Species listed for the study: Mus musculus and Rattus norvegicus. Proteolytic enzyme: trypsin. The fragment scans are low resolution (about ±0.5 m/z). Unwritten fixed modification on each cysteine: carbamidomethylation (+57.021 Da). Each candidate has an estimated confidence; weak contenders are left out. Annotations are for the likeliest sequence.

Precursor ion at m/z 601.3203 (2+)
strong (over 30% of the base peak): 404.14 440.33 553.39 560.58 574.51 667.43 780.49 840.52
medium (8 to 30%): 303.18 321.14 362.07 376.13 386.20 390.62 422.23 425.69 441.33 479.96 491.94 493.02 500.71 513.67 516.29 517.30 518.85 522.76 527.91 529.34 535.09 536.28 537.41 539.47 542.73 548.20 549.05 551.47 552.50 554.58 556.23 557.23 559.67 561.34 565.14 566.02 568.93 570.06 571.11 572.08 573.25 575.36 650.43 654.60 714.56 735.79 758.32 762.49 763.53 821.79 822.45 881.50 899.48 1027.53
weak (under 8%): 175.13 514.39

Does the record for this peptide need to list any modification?
Yes. Modification(s): formylation on the N-terminus.

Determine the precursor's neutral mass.
1200.626 Da = 2 × (m/z − 1.00728).

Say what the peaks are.
- y(5), 667.43
- b(3)-H2O, 404.14
- y(3), 440.33
- y(6), 780.49
- y(4), 553.39
- y(5)-NH3, 650.43
- b(4)-H2O, 517.30
- y(7), 881.50
- y(2) or b(2)-H2O, 303.18
- b(3) or y(3)-H2O, 422.23
- y(4) isotope, 554.58
- b(6) or y(6)-H2O, 762.49
- b(2), 321.14
- b(8), 1027.53
- b(7), 899.48
- y(1), 175.13

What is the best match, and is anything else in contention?
1. [+27.9949]-EYTINIHKR (90%)